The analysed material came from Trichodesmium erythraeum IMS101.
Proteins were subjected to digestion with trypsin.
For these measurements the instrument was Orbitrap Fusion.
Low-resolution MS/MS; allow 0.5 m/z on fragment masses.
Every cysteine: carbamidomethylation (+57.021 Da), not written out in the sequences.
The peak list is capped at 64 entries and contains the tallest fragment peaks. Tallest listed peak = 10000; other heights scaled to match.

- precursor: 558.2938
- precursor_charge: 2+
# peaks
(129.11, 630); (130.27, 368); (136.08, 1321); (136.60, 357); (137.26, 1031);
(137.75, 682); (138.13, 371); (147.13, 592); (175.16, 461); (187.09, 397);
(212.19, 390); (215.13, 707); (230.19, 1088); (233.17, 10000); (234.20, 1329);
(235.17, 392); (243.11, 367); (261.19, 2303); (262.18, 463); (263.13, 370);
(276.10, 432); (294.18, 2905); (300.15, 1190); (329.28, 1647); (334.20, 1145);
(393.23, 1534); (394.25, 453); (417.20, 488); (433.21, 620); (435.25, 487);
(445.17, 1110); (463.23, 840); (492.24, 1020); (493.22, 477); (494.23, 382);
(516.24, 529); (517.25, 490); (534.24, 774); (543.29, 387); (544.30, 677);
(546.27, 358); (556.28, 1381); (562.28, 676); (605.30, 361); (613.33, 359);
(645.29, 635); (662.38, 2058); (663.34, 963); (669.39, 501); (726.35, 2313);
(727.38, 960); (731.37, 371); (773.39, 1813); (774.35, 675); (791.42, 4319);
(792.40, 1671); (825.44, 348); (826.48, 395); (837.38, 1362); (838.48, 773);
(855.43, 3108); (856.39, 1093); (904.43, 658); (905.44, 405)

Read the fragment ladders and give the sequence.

Precursor at m/z 558.2938 and 2+, hence neutral mass 1114.573 Da.

y-ion series, C-terminus onward, starting at 19.018 (water plus a proton):
y1 147.13: +128.11 = K/Q
y2 294.18: +147.05 = a mass that would fit F, or M(+15.99)
y3 393.23: +99.05 = V
y4 556.28: +163.05 = Y
y5 669.39: +113.11 = L/I
y6 726.35: +56.96 = G
y7 855.43: +129.08 = E
Difference between MH+ and the last y ion: 260.15 = a gap that could be E + M, or F + L/I, or L/I + M(+15.99), or P + Y

Result: [260.15 Da]EGLYV[147.05 Da](K/Q), incomplete where a mass is shown. Any L could be I.

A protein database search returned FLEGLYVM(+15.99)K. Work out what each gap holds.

FL weighs 260.152, for the gap of 260.15.
M(+15.99) weighs 147.035, for the gap of 147.05.
The peptide's calculated mass is 1114.573 Da.

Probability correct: 99%
Peak labels: y1 +K at 147.13, y2 +M(+15.99) at 294.18, y3 +V at 393.23, y4 +Y at 556.28, y5 +L at 669.39, y6 +G at 726.35, y7 +E at 855.43, b2 +FL at 261.19, y1-H2O at 129.11, y2-H2O at 276.10, y7-H2O at 837.38, b2-H2O at 243.11, a2 at 233.17, Y immonium at 136.08, y3+i at 394.25, y6+i at 727.38, y7+i at 856.39